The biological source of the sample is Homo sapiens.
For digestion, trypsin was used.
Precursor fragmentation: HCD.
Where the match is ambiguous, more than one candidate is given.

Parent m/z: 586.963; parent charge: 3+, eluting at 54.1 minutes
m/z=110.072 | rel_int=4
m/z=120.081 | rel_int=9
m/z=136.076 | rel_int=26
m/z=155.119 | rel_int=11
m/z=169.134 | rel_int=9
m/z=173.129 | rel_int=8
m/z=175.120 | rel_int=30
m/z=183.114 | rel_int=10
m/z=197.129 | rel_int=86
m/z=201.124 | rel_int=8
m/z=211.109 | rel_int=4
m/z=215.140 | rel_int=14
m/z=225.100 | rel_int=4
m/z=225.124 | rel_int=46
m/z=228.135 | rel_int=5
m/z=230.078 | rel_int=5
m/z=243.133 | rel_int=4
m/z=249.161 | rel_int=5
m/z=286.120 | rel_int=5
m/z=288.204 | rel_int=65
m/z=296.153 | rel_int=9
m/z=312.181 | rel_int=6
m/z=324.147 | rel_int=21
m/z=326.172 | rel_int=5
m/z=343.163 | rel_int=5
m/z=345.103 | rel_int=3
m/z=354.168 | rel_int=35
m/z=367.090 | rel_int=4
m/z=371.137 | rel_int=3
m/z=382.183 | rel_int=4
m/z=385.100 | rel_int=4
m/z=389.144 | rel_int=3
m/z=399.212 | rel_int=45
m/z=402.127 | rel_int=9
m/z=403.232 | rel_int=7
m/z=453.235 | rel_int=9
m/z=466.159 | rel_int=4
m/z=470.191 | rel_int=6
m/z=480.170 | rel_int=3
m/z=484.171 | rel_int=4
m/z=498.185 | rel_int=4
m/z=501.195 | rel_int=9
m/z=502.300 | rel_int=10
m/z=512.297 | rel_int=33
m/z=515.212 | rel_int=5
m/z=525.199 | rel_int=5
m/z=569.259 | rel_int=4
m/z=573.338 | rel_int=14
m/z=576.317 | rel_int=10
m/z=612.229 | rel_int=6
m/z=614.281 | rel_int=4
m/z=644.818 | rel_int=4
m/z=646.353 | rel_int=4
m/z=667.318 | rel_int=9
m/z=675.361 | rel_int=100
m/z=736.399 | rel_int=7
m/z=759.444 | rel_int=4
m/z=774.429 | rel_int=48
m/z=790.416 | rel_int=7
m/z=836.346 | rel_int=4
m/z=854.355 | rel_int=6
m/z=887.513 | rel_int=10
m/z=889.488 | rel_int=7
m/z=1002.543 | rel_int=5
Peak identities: 110.072 imm H, 136.076 imm Y, 173.129 int(IS-CO), 175.120 y1, 183.114 int(IS-H2O), 201.124 int(IS), 215.140 a2, 225.100 int(SH), 225.124 b2-H2O, 230.078 int(DN), 243.133 b2, 312.181 y2, 343.163 int(NDL), 345.103 int(DND), 354.168 b3-H2O, 382.183 y3-NH3, 399.212 y3, 402.127 int(GDND), 453.235 b4-H2O, 512.297 y4, 644.818 y11++, 675.361 y5, 774.429 y6, 854.355 b8-H2O, 887.513 y7, 1002.543 y8
Peptide: [+42.0106]-SLEVGDNDLVYISHR - 0.99
PTMs: acetylation on the N-terminus
Theoretical neutral mass: 1757.8584 Da
Measured neutral mass: 1757.867 Da